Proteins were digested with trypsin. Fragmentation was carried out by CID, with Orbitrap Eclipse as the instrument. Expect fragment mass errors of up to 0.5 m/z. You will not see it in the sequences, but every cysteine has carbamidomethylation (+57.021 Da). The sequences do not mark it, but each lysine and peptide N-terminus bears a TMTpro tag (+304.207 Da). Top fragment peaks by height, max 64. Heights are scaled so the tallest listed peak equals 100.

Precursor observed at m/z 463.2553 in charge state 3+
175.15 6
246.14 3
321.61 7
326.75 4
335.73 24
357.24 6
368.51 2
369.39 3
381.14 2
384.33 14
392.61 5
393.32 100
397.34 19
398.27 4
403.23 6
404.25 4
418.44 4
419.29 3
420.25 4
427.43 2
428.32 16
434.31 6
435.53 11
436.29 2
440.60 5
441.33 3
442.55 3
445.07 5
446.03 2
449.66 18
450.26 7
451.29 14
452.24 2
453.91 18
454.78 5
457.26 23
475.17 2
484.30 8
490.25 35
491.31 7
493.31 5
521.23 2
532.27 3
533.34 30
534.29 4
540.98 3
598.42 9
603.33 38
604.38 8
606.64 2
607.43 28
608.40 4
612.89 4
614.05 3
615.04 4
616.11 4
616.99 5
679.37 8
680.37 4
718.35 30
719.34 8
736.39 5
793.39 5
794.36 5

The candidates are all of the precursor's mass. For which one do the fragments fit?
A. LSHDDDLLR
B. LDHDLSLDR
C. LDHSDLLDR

B - LDHDLSLDR. Count of matched b and y ions: 6 for A, 13 for B and 10 for C.

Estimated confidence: 0.99
Peak annotations: 175.15 -> y1, 403.23 -> y3, 490.25 -> y4, 603.33 -> y5, 718.35 -> y6, 428.32 -> y7++, 533.34 -> b2, 335.73 -> b3++, 393.32 -> b4++, 449.66 -> b5++, 607.43 -> b8++, 384.33 -> b4-H2O++, 598.42 -> b8-H2O++, 457.26 -> prec-H2O+++, 491.31 -> y4 isotope, 534.29 -> b2 isotope, 604.38 -> y5 isotope, 719.34 -> y6 isotope